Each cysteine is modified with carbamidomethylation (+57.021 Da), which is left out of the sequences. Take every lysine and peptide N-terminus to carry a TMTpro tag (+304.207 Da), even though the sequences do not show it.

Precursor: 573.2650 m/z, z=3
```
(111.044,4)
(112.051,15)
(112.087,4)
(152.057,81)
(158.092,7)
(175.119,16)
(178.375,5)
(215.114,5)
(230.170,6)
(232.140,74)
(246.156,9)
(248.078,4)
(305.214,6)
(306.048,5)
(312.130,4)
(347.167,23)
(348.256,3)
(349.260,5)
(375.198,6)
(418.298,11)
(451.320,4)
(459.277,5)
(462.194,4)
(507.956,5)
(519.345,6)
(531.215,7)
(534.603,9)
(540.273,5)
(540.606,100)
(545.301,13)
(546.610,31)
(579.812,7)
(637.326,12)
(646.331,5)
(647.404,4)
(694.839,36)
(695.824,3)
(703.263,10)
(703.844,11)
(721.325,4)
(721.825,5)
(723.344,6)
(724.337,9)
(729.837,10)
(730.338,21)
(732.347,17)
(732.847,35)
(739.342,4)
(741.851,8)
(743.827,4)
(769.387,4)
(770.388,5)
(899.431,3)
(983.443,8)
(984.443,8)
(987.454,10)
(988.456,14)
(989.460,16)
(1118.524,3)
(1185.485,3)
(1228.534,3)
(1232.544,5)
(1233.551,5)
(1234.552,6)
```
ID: LTQNRGDS[Phospho]DDGR [0.99]
Calculated mass: 1716.7753 Da
Error: -1.2 ppm
Backbone bonds with an ion: 9 of 11
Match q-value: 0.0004
Measured neutral mass: 1716.773 Da
Assignments:
```
(111.044,4) (n/a)
(112.051,15) (n/a)
(112.087,4) (immonium R-NH3)
(152.057,81) (n/a)
(158.092,7) (y1-NH3)
(175.119,16) (y1)
(178.375,5) (n/a)
(215.114,5) (y2-NH3)
(230.170,6) (n/a)
(232.140,74) (y2)
(246.156,9) (n/a)
(248.078,4) (n/a)
(305.214,6) (whole tag)
(306.048,5) (n/a)
(312.130,4) (n/a)
(347.167,23) (y3)
(348.256,3) (n/a)
(349.260,5) (n/a)
(375.198,6) (n/a)
(418.298,11) (b1)
(451.320,4) (n/a)
(459.277,5) (b5++)
(462.194,4) (y4)
(507.956,5) (n/a)
(519.345,6) (b2)
(531.215,7) (y5-H3PO4)
(534.603,9) (n/a)
(540.273,5) (n/a)
(540.606,100) (precursor-H3PO4+++)
(545.301,13) (b7++)
(546.610,31) (n/a)
(579.812,7) (b8-H3PO4++)
(637.326,12) (b9-H3PO4++)
(646.331,5) (n/a)
(647.404,4) (b3)
(694.839,36) (b10-H3PO4++)
(695.824,3) (n/a)
(703.263,10) (y7-H3PO4)
(703.844,11) (n/a)
(721.325,4) (n/a)
(721.825,5) (n/a)
(723.344,6) (b11-H3PO4++)
(724.337,9) (n/a)
(729.837,10) (n/a)
(730.338,21) (n/a)
(732.347,17) (n/a)
(732.847,35) (n/a)
(739.342,4) (n/a)
(741.851,8) (n/a)
(743.827,4) (b10++)
(769.387,4) (n/a)
(770.388,5) (n/a)
(899.431,3) (n/a)
(983.443,8) (n/a)
(984.443,8) (n/a)
(987.454,10) (n/a)
(988.456,14) (n/a)
(989.460,16) (n/a)
(1118.524,3) (n/a)
(1185.485,3) (n/a)
(1228.534,3) (n/a)
(1232.544,5) (n/a)
(1233.551,5) (n/a)
(1234.552,6) (n/a)
```

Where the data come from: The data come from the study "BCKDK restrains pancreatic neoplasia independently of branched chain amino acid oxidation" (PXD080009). Species sampled: Mus musculus. The sample: material: pancreas tissue; extract: phosphopeptide enrichment (Fe-NTA). Protease used: trypsin. Instrument: Orbitrap Fusion Lumos; fragmentation: HCD.